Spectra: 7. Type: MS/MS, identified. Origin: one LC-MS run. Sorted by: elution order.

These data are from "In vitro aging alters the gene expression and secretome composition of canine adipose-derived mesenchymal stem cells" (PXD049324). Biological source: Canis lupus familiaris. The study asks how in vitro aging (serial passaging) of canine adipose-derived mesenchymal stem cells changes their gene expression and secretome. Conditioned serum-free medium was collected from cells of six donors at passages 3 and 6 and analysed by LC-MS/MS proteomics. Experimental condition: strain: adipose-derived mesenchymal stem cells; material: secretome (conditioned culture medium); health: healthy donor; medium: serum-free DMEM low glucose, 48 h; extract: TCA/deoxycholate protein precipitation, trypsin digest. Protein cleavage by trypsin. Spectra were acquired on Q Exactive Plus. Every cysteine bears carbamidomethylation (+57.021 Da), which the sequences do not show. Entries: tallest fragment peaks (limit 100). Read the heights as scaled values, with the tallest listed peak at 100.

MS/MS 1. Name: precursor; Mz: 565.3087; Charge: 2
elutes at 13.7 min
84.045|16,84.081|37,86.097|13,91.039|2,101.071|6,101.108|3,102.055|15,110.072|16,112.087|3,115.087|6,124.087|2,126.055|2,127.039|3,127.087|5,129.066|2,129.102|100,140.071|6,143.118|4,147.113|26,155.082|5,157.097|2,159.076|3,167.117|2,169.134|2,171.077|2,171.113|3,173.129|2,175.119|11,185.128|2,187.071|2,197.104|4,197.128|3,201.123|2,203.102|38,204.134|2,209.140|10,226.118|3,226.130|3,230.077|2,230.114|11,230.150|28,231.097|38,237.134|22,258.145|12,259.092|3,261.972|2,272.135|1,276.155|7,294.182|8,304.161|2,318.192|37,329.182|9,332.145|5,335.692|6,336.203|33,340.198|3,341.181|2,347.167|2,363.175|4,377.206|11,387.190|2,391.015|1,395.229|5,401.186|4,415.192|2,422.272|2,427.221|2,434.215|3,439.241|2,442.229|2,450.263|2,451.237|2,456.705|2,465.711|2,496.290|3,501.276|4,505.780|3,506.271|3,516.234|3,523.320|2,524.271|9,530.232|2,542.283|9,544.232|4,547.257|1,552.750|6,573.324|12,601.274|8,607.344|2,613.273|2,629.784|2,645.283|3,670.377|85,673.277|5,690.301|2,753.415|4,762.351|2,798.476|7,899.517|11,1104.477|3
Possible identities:
1) TETKPPVTEK | high
Chemical formula: C49H84N12O18
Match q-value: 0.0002
Residues whose order the peaks leave open: T1-E2, P6-V7
Annotated peaks: imm. E-H2O 84.045; imm. K-NH3 84.081; imm. K 101.108; imm. E 102.055; y1-H2O 129.102; y1 147.113; a2 203.102; b2 231.097; y2-H2O 258.145; y2 276.155; internal PPV 294.182; b3 332.145; y6^2 335.692; y3 377.206; internal PPVT 395.229; internal PVTE 427.221; b4-H2O 442.229; y8^2 450.263; y9-H2O^2 505.780; y9-NH3^2 506.271; internal PPVTE 524.271; y5 573.324; y6 670.377; b7 753.415; y7 798.476; y8 899.517

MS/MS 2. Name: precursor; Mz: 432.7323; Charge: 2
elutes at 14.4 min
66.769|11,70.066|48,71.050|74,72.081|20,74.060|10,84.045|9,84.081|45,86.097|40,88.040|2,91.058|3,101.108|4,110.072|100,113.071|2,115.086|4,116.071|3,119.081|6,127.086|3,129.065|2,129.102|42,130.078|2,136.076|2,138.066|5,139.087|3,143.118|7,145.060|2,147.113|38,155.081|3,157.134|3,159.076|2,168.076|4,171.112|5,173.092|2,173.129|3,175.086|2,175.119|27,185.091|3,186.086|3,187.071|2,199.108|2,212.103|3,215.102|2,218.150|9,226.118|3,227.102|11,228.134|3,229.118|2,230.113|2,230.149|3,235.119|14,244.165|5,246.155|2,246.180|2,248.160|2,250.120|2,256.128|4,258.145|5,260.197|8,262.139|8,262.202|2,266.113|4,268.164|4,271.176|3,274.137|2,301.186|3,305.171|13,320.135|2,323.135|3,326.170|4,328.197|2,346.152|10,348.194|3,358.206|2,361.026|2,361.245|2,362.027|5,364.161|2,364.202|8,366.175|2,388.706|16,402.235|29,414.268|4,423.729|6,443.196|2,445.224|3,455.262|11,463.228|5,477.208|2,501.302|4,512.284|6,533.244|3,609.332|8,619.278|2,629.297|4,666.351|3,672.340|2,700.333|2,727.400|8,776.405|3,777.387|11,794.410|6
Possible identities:
1) HPEVPSAK | high
Chemical formula: C38H61N11O12
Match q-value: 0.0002
Protein's organism: Canis lupus
Residues whose order the peaks leave open: P5-S6
Annotated peaks: imm. P 70.066; imm. V 72.081; imm. E-H2O 84.045; imm. K-NH3 84.081; imm. K 101.108; imm. H 110.072; y1-H2O 129.102; y1 147.113; y2 218.150; b2 235.119; internal PSA 256.128; internal PEV 326.170; b3-H2O 346.152; b3 364.161; y7^2 364.202; y4 402.235; precursor-H2O^2 423.729; b4-H2O 445.224; b4 463.228; y5 501.302; b6-H2O 629.297; y7 727.400

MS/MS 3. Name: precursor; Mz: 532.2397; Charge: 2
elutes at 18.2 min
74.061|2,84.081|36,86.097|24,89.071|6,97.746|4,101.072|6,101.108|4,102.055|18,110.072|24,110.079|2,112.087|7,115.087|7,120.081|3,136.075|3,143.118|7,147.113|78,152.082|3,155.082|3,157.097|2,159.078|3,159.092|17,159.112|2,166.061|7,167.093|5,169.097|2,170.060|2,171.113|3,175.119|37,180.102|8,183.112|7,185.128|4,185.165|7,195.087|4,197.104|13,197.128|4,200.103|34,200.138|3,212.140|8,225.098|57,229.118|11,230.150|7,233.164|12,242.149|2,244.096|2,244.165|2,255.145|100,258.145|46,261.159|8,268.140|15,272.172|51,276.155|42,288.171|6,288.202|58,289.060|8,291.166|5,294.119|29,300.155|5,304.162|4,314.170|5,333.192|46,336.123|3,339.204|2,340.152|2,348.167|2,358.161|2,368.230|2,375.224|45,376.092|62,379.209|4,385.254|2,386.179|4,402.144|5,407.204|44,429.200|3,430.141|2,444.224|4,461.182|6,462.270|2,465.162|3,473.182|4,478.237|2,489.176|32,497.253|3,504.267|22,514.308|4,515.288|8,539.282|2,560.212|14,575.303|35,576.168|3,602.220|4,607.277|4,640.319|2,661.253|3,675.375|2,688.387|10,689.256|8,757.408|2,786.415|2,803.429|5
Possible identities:
1) DCVGQEVEK | fairly high
Chemical formula: C42H70N12O18S
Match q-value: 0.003
Residues whose order the peaks leave open: D1-Q5
Annotated peaks: imm. K-NH3 84.081; imm. Q 101.072; imm. K 101.108; imm. E 102.055; y1 147.113; y2-H2O 258.145; y2 276.155; y3 375.224; y4 504.267; b5 560.212; b6 689.256

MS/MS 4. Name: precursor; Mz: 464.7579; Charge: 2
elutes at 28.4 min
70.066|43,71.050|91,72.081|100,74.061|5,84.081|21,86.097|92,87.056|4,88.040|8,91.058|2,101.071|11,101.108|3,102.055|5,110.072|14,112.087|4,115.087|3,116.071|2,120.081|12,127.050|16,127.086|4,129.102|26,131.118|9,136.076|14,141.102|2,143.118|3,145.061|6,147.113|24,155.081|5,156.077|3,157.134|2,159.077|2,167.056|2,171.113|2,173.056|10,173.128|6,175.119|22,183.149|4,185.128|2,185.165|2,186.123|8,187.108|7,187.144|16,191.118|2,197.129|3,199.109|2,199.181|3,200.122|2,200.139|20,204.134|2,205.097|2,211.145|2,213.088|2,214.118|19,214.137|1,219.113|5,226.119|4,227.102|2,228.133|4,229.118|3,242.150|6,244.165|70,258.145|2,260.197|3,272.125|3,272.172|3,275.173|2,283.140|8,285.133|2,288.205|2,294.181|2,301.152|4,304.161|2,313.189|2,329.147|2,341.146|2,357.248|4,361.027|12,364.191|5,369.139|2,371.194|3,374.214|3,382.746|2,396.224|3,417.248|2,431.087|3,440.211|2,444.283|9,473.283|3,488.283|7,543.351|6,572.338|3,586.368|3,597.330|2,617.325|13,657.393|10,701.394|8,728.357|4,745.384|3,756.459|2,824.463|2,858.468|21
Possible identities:
1) GDVNVSLPK | high
Chemical formula: C40H69N11O14
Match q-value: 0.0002
Protein's organism: Canis lupus
Residues whose order the peaks leave open: G1-D2
Annotated peaks: imm. P 70.066; imm. V 72.081; imm. K-NH3 84.081; imm. L/I 86.097; imm. N 87.056; imm. D 88.040; imm. K 101.108; y1-H2O 129.102; a2 145.061; y1 147.113; b2 173.056; internal LP-CO 183.149; internal VN-CO 186.123; internal VS 187.108; internal LP 211.145; internal VN 214.118; y2 244.165; b3 272.125; internal NVS-H2O 283.140; internal NVS 301.152; internal VNV 313.189; internal DVN 329.147; y3 357.248; b4-NH3 369.139; y4 444.283; y5 543.351; y6 657.393; y7 756.459

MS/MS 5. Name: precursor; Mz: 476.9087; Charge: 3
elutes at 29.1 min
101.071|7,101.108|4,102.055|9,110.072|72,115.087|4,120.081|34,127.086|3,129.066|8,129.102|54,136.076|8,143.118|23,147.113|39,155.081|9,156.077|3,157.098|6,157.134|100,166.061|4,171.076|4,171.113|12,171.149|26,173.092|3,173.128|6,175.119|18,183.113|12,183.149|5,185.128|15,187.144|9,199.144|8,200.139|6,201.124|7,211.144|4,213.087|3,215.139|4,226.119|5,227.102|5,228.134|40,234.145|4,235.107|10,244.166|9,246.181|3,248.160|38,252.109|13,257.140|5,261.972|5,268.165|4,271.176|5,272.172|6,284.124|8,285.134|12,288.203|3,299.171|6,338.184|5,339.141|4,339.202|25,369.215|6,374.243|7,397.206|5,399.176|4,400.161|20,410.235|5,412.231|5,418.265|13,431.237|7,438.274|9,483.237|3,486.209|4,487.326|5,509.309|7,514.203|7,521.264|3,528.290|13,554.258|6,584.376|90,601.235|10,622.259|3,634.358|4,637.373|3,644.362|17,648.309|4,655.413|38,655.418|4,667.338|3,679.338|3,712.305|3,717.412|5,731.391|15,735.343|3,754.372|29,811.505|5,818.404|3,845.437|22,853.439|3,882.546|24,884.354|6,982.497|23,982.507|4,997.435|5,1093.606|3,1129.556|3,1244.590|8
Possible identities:
1) ALDFHNSPEGITK | high
Chemical formula: C63H97N17O21
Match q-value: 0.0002
Protein's organism: Canis lupus
Residues whose order the peaks leave open: P8-E9, G10-I11
Annotated peaks: imm. K 101.108; imm. E 102.055; imm. H 110.072; imm. F 120.081; y1-H2O 129.102; y1 147.113; a2 157.134; b2 185.128; y4-NH3^2 201.124; y2 248.160; internal PEG 284.124; internal HNS 339.141; internal PEGI 397.206; internal FHN 399.176; internal DFH 400.161; y4 418.265; y9-NH3^2 483.237; internal FHNS 486.209; internal DFHN 514.203; y6 644.362; y12^2 679.338; y7 731.391; y8 845.437; y9 982.497; y10 1129.556; y11 1244.590

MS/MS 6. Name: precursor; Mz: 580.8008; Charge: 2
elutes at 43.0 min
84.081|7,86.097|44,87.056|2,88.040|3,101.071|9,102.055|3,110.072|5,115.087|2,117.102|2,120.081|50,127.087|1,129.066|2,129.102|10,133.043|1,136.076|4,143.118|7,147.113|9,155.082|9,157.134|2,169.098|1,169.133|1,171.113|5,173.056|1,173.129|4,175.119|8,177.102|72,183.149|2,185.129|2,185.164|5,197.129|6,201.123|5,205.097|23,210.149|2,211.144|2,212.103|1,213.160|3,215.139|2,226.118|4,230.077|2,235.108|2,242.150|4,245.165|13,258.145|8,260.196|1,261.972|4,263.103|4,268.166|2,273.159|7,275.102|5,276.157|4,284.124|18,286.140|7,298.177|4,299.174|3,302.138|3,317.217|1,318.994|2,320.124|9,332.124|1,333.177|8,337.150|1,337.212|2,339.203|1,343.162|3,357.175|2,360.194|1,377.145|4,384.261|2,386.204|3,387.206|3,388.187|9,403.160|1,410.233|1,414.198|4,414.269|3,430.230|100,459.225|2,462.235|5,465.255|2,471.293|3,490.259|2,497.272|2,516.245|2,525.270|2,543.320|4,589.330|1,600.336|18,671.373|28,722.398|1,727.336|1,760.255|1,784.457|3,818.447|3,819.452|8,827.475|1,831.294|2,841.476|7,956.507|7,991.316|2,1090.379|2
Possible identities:
1) GFDGLAGLPGEK | high
Chemical formula: C52H81N13O17
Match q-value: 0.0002
Residues whose order the peaks leave open: G1-F2
Annotated peaks: imm. K-NH3 84.081; imm. L/I 86.097; imm. D 88.040; internal AG-CO 101.071; imm. E 102.055; imm. F 120.081; internal PG-CO 127.087; internal AG 129.066; y1-H2O 129.102; internal GL-CO 143.118; y1 147.113; internal PG 155.082; internal LA-CO 157.134; internal GL 171.113; internal DG 173.056; a2 177.102; internal LP-CO 183.149; internal LA 185.129; b2 205.097; internal LP 211.144; internal FD-CO 235.108; internal GLA 242.150; y2-H2O 258.145; internal FD 263.103; internal GLP 268.166; y2 276.157; internal PGE 284.124; internal DGL 286.140; internal GLAG 299.174; b3 320.124; y3 333.177; internal AGLP 339.203; internal DGLA 357.175; b4 377.145; y4 430.230; y5 543.320; y6 600.336; y7 671.373; y8 784.457; y9 841.476; y10 956.507

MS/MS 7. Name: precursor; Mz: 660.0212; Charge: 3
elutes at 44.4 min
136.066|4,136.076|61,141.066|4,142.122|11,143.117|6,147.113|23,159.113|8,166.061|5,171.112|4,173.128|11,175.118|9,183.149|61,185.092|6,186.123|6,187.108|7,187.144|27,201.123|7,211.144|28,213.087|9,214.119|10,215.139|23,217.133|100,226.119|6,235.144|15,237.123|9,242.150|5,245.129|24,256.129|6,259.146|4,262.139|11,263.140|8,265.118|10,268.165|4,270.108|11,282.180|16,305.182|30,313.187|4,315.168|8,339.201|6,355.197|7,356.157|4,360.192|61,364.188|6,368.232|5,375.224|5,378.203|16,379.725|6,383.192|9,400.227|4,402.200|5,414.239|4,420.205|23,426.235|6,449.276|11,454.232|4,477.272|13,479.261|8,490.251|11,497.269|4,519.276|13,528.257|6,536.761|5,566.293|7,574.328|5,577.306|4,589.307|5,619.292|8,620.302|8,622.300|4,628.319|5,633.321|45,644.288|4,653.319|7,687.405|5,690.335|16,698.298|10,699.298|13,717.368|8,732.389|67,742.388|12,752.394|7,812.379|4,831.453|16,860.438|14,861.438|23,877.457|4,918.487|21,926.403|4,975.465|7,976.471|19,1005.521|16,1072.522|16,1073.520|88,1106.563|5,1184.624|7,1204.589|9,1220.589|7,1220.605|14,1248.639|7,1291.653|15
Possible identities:
1) ITYVPIAGGTSSVVNVDGTK | high
Chemical formula: C87H144N22O30
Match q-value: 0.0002
Protein's organism: Canis lupus
Residues whose order the peaks leave open: I1-T2, G18-T19
Annotated peaks: imm. Y 136.076; y1 147.113; a2 187.144; b2 215.139; internal IAG 242.150; internal PIA 282.180; y3 305.182; internal VVN 313.187; internal PIAG 339.201; b3-H2O 360.192; internal TYV 364.188; b3 378.203; y4-H2O 402.200; y4 420.205; a4 449.276; b4 477.272; internal PIAGGT 497.269; y5 519.276; b5 574.328; y6 633.321; b6 687.405; y7 732.389; y16-H2O^2 742.388; y8 831.453; y9 918.487; y10 1005.521; y11 1106.563; y13 1220.605; y14 1291.653